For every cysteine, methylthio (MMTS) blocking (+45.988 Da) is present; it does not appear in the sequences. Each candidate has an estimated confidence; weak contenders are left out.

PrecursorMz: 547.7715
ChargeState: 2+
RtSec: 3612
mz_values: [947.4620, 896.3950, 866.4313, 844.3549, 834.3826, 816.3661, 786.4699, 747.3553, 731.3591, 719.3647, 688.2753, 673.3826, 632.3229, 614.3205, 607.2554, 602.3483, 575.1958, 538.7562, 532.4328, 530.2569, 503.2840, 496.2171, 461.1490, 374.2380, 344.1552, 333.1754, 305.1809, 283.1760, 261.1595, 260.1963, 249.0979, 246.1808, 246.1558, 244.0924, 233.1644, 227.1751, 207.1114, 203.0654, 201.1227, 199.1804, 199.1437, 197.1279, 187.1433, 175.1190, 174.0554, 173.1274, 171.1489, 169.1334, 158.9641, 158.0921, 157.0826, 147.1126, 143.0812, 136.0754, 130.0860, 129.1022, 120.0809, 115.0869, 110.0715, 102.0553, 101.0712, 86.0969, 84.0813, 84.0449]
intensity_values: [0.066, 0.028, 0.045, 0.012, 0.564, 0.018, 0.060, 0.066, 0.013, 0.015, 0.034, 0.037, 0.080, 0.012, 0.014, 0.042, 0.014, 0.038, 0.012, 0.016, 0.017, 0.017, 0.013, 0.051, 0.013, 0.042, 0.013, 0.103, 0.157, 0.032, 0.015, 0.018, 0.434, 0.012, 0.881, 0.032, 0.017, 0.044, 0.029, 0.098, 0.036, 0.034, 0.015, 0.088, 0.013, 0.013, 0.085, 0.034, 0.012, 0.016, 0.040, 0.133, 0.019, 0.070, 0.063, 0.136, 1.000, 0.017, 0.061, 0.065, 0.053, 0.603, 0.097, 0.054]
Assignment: FLSDEENLK - 0.99
Mods: none | Molecular formula: C48H75N11O18 | Calculated monoisotopic mass: 1093.5292 Da | Bond coverage: 8 of 8 | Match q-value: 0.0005 | Organism: Homo sapiens
Interpreted peaks: imm(E-18) = 84.0449, imm(K-17) = 84.0813, imm(L/I) = 86.0969, imm(E) = 102.0553, imm(F) = 120.0809, y1-18 = 129.1022, y1-17 = 130.0860, y1 = 147.1126, int(LS-28) = 173.1274, int(LS) = 201.1227, int(SD) = 203.0654, a2 = 233.1644, int(EN) = 244.0924, y2 = 260.1963, b2 = 261.1595, y3 = 374.2380, int(SDEE) = 461.1490, y4 = 503.2840, y5-18 = 614.3205, y5 = 632.3229, y6 = 747.3553, y7-18 = 816.3661, y7 = 834.3826, y8 = 947.4620

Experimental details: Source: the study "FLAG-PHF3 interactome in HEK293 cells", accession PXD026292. Taxon: Homo sapiens. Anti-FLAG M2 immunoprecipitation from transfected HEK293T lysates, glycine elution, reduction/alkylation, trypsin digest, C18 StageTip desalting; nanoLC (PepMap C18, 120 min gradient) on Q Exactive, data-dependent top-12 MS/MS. Sample conditions: strain: HEK293T; material: cells (anti-FLAG immunoprecipitate); time: 48 h after transfection; extract: glycine eluate, trypsin digest. Peptides were produced with trypsin as the protease. The measurements used Q Exactive as the mass spectrometer and HCD for fragmentation.